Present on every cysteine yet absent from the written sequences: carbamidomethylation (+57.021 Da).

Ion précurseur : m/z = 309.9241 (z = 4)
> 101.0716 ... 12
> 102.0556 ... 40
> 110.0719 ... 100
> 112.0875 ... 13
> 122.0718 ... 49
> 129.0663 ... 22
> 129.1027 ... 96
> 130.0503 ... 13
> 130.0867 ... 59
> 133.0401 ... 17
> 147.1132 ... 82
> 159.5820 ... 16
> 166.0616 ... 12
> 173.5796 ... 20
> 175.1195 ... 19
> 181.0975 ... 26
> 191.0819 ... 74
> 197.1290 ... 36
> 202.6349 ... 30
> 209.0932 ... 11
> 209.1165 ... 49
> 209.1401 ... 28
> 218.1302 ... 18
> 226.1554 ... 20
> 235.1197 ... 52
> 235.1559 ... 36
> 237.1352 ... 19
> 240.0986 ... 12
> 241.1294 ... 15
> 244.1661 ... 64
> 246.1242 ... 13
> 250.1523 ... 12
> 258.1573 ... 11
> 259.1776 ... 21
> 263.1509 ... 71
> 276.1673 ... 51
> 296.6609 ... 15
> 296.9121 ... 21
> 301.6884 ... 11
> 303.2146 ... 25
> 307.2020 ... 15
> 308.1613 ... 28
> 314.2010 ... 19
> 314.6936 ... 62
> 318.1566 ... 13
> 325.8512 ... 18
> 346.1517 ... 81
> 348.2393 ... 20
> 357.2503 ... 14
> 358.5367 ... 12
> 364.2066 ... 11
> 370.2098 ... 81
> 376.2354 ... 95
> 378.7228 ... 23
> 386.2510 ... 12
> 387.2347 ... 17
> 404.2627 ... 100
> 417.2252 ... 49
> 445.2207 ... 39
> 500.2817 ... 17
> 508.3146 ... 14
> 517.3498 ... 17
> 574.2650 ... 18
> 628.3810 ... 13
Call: EPHVEQITRK, probability 90%
Modified residues: none; Formula: C53H89N17O17; Theoretical neutral mass: 1235.6622 Da; Backbone bonds with an ion: 4 of 9; Source protein: Peroxynitrite isomerase THAP4 (THAP4, Q8WY91); Taxon: Homo sapiens; Neutral mass: 1235.667 Da; Order not fixed by the main ion series: E1-Q6
Ion assignments: imm. H at 110.0719, y3 at 404.2627, y1-H2O at 129.1027, y1 at 147.1132, b3-H2O at 346.1517, y5-NH3++ at 314.6936, y1-NH3 at 130.0867, a1 at 102.0556, b4-H2O at 445.2207, y3++ at 202.6349, y2 at 303.2146, y6-H2O++ at 378.7228, y4++ at 259.1776, b3-H2O++ at 173.5796, y5-H2O++ at 314.2010, b5-H2O at 574.2650, y4 at 517.3498, y3-NH3 at 387.2347, imm. R-NH3 at 112.0875, y5-NH3 at 628.3810, y3-H2O at 386.2510, imm. Q at 101.0716, b2-H2O at 209.0932

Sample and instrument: Taxon: Homo sapiens. The sample: method: Q Exactive, LC-MS/MS. Protease used: trypsin. Fragmentation | HCD.